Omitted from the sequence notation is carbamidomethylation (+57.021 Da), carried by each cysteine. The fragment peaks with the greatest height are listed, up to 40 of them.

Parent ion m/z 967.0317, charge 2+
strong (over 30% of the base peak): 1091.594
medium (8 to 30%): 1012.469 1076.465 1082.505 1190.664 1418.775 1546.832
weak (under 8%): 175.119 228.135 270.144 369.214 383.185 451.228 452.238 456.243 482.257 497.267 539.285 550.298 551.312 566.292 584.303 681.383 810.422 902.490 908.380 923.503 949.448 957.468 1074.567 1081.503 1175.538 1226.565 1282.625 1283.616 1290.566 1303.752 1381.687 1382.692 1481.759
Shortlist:
* ISSVQS[Formyl]IVPALEIANAHR	90%
PTMs: formylation on S6
Molecular formula: C84H141N25O27
Error: +3.1 ppm
Share of listed intensity explained: 55%
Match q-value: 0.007
Protein: 60 kDa heat shock protein, mitochondrial (Hspd1, P63038)
Protein positions: 251-268
Residues whose order the peaks leave open: I1-V4, P9-A10, I13-H17
Marked peaks: 1091.59 = y10, 1190.66 = y11, 1418.78 = y13, 1546.83 = y14, 270.14 = b3-H2O, 1303.75 = y12, 369.21 = b4-H2O, 175.12 = y1, 810.42 = y7, 681.38 = y6, 456.24 = int. VQS[Formyl]I, 1074.57 = y10-NH3, 923.50 = y8, 228.14 = int. VQ

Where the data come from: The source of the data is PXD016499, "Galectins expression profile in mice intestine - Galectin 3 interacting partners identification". The sample material stems from Mus musculus. Sample details: strain: C57BL/6; material: jejunum enterocytes. Digested with trypsin. Fragmentation mode: HCD.